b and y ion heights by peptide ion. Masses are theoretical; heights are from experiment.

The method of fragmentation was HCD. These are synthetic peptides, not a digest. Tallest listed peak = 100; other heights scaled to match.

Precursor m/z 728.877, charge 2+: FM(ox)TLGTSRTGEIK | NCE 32
147.11	29	y_1
260.20	32	y_2
295.11	53	b_2
396.16	32	b_3
531.30	18	y_10²⁺
547.31	6	y_5
581.82	21	y_11²⁺
599.28	3	b_11²⁺
655.34	12	y_12²⁺
655.82	6	b_12²⁺
790.44	9	y_7
891.49	18	y_8
948.51	100	y_9
1061.59	41	y_10
1162.64	88	y_11
1197.56	38	b_11

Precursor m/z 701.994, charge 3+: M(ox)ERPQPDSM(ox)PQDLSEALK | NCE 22
147.11	6	y_1
433.19	6	b_3
435.69	11	b_7²⁺
479.21	17	b_8²⁺
500.77	100	y_9²⁺
552.73	39	b_9²⁺
574.29	11	y_10²⁺
665.28	6	b_11²⁺
675.32	6	y_12²⁺
723.84	17	y_13²⁺
775.42	17	y_7
870.38	11	b_7
957.41	6	b_8
1000.53	78	y_9
1104.44	33	b_9
1147.57	6	y_10

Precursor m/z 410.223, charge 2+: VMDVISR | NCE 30
175.12	7	y_1
231.12	6	b_2
262.15	5	y_2
346.14	9	b_3
375.24	13	y_3
474.30	28	y_4
589.33	100	y_5
720.37	38	y_6

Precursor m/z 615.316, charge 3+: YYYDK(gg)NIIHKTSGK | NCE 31
147.11	8	y_1
204.13	3	y_2
291.17	8	y_3
327.13	15	b_2
329.19	6	y_6²⁺
392.21	13	y_4
490.20	2	b_3
520.31	10	y_5
620.36	18	y_10²⁺
657.37	21	y_6
677.88	24	y_11²⁺
759.41	100	y_12²⁺
770.45	13	y_7
840.94	31	y_13²⁺
883.54	3	y_8
997.58	6	y_9

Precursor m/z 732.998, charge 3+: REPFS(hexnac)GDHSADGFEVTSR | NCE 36
175.12	23	y_1
262.15	4	y_2
286.15	15	b_2
363.20	6	y_3
462.27	23	y_4
530.27	6	b_4
591.31	14	y_5
603.28	17	y_11²⁺
738.38	13	y_6
795.40	100	y_7
910.43	55	y_8
981.46	50	y_9
992.43	6	b_7
1068.50	64	y_10
1205.55	21	y_11

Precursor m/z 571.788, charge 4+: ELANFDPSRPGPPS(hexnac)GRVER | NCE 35
175.12	38	y_1
243.13	32	b_2
314.17	3	b_3
403.23	2	y_3
502.26	8	y_7²⁺
532.28	100	y_13³⁺
570.62	7	y_14³⁺
619.65	12	y_15³⁺
657.66	12	y_16³⁺
681.34	18	y_17³⁺
797.92	29	y_13²⁺
855.43	5	y_14²⁺

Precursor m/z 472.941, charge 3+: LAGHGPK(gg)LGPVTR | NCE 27
175.12	4	y_1
185.13	12	b_2
236.65	17	y_4²⁺
242.15	1	b_3
265.16	7	y_5²⁺
276.17	6	y_2
321.70	1	y_6²⁺
375.24	8	y_3
379.21	6	b_4
388.21	14	b_7²⁺
436.23	7	b_5
442.77	1	y_7²⁺
444.76	14	b_8²⁺
472.29	59	y_4
491.30	6	y_8²⁺
519.81	11	y_9²⁺
529.31	85	y_5
533.28	1	b_6
588.34	21	y_10²⁺
616.85	48	y_11²⁺
642.39	32	y_6
652.37	100	y_12²⁺
775.42	17	b_7
884.53	1	y_7
888.51	5	b_8
945.53	4	b_9
981.58	6	y_8
1038.61	12	y_9

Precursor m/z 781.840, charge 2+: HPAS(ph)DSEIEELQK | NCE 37
147.11	33	y_1
235.12	100	b_2
275.17	19	y_2
306.16	6	b_3
388.26	12	y_3
517.30	10	y_4
646.34	10	y_5
1046.38	7	b_9

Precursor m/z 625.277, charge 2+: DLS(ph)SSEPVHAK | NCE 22
147.11	9	y_1
218.15	22	y_2
229.12	29	b_2
355.21	23	y_3
396.12	17	b_3
427.72	4	y_8²⁺
454.28	3	y_4
483.15	4	b_4
511.22	79	y_9²⁺
551.33	100	y_5
570.18	3	b_5
680.37	24	y_6
699.22	13	b_6
767.40	34	y_7
854.44	38	y_8
895.34	4	b_8
1021.43	42	y_9
1032.40	12	b_9
1103.44	8	b_10

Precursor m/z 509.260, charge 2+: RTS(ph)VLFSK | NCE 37
147.11	100	y_1
234.14	89	y_2
258.16	11	b_2
381.21	26	y_3
425.15	6	b_3
494.30	6	y_4
524.22	11	b_4
637.31	40	b_5
784.38	8	b_6